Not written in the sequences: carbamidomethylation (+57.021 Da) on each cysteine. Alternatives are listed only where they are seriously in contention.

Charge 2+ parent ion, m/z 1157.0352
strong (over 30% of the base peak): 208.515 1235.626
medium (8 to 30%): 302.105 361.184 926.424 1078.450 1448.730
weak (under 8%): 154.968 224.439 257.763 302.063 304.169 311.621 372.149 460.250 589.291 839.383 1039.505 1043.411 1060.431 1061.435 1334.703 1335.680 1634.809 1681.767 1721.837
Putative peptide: SDSSSQSWNVPVLSSYEVGER (almost certain)
Modifications: none
Monoisotopic mass: 2312.0557 Da
Mass error: +0.1 ppm
Explained intensity: 72%
Precursor neutral mass: 2312.056 Da
Peptide ends: one end was not made by the enzyme
Order taken from the database: S1-Q6, P11-V12, S15-Y16, G19-R21
Marked peaks:
m/z 361.184: y3
m/z 460.250: y4
m/z 589.291: y5
m/z 839.383: y7
m/z 926.424: y8
m/z 1039.505: y9
m/z 1060.431: b10-H2O
m/z 1061.435: b10-NH3
m/z 1078.450: b10
m/z 1235.626: y11
m/z 1334.703: y12
m/z 1448.730: y13
m/z 1634.809: y14
m/z 1721.837: y15

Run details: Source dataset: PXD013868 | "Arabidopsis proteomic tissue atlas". In terms of species, the sample is from Arabidopsis thaliana. Sample conditions: strain: Columbia-0; genotype: wild type. Peptides were produced with trypsin as the protease. The measurements used Q Exactive HF as the mass spectrometer and HCD for fragmentation.